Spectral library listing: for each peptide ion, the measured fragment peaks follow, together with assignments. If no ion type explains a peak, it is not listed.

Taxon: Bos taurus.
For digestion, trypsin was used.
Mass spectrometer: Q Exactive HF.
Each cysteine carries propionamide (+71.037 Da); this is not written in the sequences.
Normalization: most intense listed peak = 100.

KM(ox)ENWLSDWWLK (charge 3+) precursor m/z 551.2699
[129.102,42.7] (y1-H2O),
[130.086,17.1] (y1-NH3),
[147.113,35.1] (y1),
[159.091,91.7] (Imm-W),
[260.197,23.0] (y2),
[344.150,13.3] (b5-H2O 2+),
[344.643,16.7] (b5-NH3 2+),
[389.144,31.1] (internal SDW),
[446.275,18.8] (y3),
[519.221,16.6] (b4),
[632.356,33.2] (y4),
[688.281,33.5] (b5-NH3),
[705.300,59.8] (b5),
[747.383,16.9] (y5),
[834.413,100.0] (y6)
Estimated confidence: 0.99

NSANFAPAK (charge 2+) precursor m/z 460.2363
[70.066,40.0] (Imm-P),
[84.081,29.4] (Imm-K-NH3),
[87.056,69.6] (a1),
[129.102,50.7] (y1-H2O),
[130.086,28.3] (y1-NH3),
[147.113,78.8] (y1),
[159.076,14.6] (internal SA),
[169.097,12.2] (internal AP),
[174.087,53.2] (a2),
[202.082,52.2] (b2),
[218.150,12.6] (y2),
[273.119,17.1] (b3),
[315.203,100.0] (y3),
[386.238,26.2] (y4),
[451.234,16.9] (precursor-H2O 2+),
[533.305,20.2] (y5),
[647.344,35.4] (y6),
[718.384,21.3] (y7)
Estimated confidence: 0.99

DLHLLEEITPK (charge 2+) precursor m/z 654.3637
[102.055,15.9] (Imm-E),
[110.071,68.0] (Imm-H),
[129.102,50.0] (y1-H2O),
[130.085,10.3] (y1-NH3),
[147.112,27.6] (y1),
[201.122,24.0] (a2),
[223.154,15.1] (internal LH-CO),
[226.154,14.3] (y2-H2O),
[244.166,100.0] (y2),
[251.150,28.7] (internal LH),
[345.212,20.3] (y3),
[348.166,18.8] (b3-H2O),
[366.176,84.5] (b3),
[479.260,22.4] (b4),
[540.312,56.0] (y9 2+),
[716.381,13.8] (y6),
[721.385,14.1] (b6),
[829.464,38.1] (y7),
[850.427,19.1] (b7),
[942.545,40.4] (y8)
Estimated confidence: 0.99